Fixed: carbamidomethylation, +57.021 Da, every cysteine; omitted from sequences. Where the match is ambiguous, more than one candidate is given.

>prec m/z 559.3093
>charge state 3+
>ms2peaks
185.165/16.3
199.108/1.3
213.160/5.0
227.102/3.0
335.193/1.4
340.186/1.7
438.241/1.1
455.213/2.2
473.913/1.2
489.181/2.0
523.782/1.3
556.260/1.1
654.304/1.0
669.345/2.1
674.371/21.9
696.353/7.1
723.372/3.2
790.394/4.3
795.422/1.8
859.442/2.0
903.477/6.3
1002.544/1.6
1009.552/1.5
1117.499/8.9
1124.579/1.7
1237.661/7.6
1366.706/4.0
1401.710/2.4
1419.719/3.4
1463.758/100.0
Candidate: LVPELDTIVPLESTK, carrying a sodium ion in place of a proton (+21.982 Da) at an undetermined site
Conf.: high
Could also be: none in contention
Fragment matches:
y13	1463.758
y6	674.371
a2	185.165
y11	1237.661
b8	903.477
b2	213.160
b7	790.394
y12	1366.706
y13-H2O^2	723.372
int PE	227.102
int PEL	340.186
y10	1124.579
b9	1002.544
y3	335.193
int PE-CO	199.108

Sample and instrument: Species of origin: Homo sapiens. The sample: strain: Jurkat T cells with Raji B cells; material: cell lysate; extract: Strep-Tactin affinity purification of PD-1 complexes. The proteins had been digested by trypsin. Instrument: Orbitrap Fusion Lumos. Fragment m/z values are singly charged equivalents where a charge could be assigned, and as recorded otherwise.